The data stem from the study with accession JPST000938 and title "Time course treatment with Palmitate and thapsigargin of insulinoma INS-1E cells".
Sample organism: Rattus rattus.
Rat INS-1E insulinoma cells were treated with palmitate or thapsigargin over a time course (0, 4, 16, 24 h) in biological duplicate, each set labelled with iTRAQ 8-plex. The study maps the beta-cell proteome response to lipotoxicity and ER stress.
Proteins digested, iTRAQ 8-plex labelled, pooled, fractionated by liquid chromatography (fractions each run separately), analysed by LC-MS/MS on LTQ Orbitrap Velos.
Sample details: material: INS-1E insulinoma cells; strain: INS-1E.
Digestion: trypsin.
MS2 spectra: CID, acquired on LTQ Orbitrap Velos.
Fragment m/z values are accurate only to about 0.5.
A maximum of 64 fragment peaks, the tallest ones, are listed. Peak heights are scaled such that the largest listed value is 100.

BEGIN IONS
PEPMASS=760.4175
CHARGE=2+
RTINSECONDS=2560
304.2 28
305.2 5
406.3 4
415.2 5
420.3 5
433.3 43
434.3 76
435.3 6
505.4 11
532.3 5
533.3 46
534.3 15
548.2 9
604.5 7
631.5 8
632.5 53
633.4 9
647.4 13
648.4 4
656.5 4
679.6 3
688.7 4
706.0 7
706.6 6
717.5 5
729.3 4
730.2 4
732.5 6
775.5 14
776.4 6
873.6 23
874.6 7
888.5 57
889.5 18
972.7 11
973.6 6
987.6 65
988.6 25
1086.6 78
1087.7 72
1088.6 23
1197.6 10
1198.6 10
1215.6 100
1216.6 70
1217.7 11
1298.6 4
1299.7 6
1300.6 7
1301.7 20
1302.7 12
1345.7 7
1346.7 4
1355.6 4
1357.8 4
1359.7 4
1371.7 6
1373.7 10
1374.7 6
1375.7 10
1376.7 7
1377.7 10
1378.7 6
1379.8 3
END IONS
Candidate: (itraq8)-EVVLQVDEER
ID confidence: very strong
Modifications: an iTRAQ 8-plex tag on the N-terminus | Molecular formula: C58[13C]7H110N17[15N]O23 | Error: +0.5 ppm | Bond coverage: 9 of 9 | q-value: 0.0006 | From protein: Myosin heavy chain 14 (Myh14, A0A8I6A9A3) | Protein positions: 1915-1924 | Residues whose order the peaks leave open: none
Fragment assignments: 1086.6 [y9], 434.3 [b1], 987.6 [y8], 888.5 [y7], 632.5 [b3], 533.3 [b2], 433.3 [y3], 304.2 [y2], 988.6 [y8 iso1], 873.6 [b5], 889.5 [y7 iso1], 534.3 [b2 iso1], 775.5 [y6], 647.4 [y5], 505.4 [a2], 972.7 [b6], 548.2 [y4], 633.4 [b3 iso1], 1345.7 [b9], 604.5 [a3], 874.6 [b5 iso1], 435.3 [b1 iso1], 776.4 [y6 iso1], 973.6 [b6 iso1], 717.5 [a4], 415.2 [y3-18], 1346.7 [b9 iso1], 406.3 [a1], 648.4 [y5 iso1]